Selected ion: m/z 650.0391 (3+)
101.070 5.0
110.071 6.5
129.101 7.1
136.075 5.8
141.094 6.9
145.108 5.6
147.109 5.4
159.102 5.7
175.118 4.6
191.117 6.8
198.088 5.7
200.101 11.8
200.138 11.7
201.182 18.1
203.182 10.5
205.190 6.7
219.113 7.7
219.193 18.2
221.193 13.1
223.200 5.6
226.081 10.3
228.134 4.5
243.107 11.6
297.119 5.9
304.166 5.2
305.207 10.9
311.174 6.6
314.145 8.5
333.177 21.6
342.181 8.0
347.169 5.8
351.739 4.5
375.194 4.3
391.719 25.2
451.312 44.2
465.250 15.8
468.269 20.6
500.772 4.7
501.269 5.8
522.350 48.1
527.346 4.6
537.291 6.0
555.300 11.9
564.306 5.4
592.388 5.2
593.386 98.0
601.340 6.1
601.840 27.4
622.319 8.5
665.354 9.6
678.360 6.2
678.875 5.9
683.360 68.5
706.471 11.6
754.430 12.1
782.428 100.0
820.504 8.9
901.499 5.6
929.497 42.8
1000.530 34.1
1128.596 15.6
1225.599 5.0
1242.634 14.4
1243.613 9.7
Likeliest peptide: (itraq8)-YSQVFAQNIAAK(itraq8) (99%)
Modifications: an iTRAQ 8-plex tag on the N-terminus and an iTRAQ 8-plex tag on K12
Molecular formula: C75[13C]14H142N22[15N]2O24
Monoisotopic mass: 1947.1039 Da
Mass error: -4.3 ppm
Bond coverage: 11 of 11
Precursor neutral mass: 1947.095 Da
Order not fixed by the main ion series: none
Explained peaks:
| m/z | ion |
|---|---|
| 101.070 | Q immonium |
| 136.075 | Y immonium |
| 191.117 | int(FA-CO) |
| 200.101 | int(AQ) |
| 200.138 | int(QV-CO) |
| 219.113 | int(FA) |
| 228.134 | int(QV) |
| 243.107 | int(QN) |
| 305.207 | whole tag |
| 314.145 | int(AQN) |
| 347.169 | int(FAQ) |
| 375.194 | int(QVF) |
| 451.312 | y1 |
| 468.269 | b1 |
| 522.350 | y2 |
| 537.291 | b2-H2O |
| 555.300 | b2 |
| 593.386 | y3 |
| 665.354 | b3-H2O |
| 683.360 | b3 |
| 706.471 | y4 |
| 754.430 | a4 |
| 782.428 | b4 |
| 820.504 | y5 |
| 901.499 | a5 |
| 929.497 | b5 |
| 1000.530 | b6 |
| 1128.596 | b7 |
| 1225.599 | b8-NH3 |
| 1242.634 | b8 |

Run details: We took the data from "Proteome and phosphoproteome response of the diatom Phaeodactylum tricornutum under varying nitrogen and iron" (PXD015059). Sample origin: Phaeodactylum tricornutum. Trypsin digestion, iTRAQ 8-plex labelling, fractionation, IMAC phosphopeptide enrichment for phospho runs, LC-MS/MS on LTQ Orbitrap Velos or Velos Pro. Experimental condition: material: cells; fraction: fraction 2. Acquired on LTQ Orbitrap Velos.